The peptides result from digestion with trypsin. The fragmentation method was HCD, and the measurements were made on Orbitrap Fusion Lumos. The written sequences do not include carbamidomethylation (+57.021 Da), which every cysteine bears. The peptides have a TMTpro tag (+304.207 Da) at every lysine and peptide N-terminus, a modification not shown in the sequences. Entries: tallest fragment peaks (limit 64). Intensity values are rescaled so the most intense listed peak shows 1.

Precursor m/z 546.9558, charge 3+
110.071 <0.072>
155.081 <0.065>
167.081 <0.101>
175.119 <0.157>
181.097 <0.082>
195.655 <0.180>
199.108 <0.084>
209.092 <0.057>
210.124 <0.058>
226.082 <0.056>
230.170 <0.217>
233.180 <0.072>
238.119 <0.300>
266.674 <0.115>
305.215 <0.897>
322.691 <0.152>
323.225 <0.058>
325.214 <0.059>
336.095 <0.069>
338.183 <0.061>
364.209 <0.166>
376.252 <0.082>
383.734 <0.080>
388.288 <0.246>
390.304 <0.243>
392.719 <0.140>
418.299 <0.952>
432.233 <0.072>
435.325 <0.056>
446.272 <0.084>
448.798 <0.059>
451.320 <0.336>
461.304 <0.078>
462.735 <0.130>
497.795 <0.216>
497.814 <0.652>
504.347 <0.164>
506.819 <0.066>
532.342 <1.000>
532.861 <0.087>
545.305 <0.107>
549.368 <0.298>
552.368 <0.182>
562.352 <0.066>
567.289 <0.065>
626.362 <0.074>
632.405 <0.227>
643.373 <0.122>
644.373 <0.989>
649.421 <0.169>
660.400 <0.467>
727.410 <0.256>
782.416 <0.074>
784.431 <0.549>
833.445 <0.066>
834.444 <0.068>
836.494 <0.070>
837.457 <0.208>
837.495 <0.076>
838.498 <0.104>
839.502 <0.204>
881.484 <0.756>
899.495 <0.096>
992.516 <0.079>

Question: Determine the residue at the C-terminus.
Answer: The residue is valine (V).

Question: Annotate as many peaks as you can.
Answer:
| m/z | ion |
|---|---|
| 155.081 | internal PG |
| 181.097 | internal PT-H2O |
| 199.108 | internal PT |
| 305.215 | cleaved tag |
| 322.691 | y6²⁺ |
| 336.095 | internal PGT[Phospho] |
| 364.209 | y7-H3PO4²⁺ |
| 390.304 | a1 |
| 392.719 | y8-H3PO4²⁺ |
| 418.299 | b1 |
| 446.272 | y4 |
| 504.347 | a2 |
| 532.342 | b2 |
| 626.362 | y6-H2O |
| 632.405 | a3 |
| 643.373 | b3-NH3 |
| 644.373 | y6 |
| 660.400 | b3 |
| 727.410 | y7-H3PO4 |
| 784.431 | y8-H3PO4 |
| 881.484 | y9-H3PO4 |

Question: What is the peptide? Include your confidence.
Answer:
  LNQPGT[Phospho]PTRTAV (0.99)

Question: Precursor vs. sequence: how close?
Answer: -0.4 ppm, based on a calculated m/z of 546.9560.

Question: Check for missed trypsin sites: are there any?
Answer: 1 missed, following R9.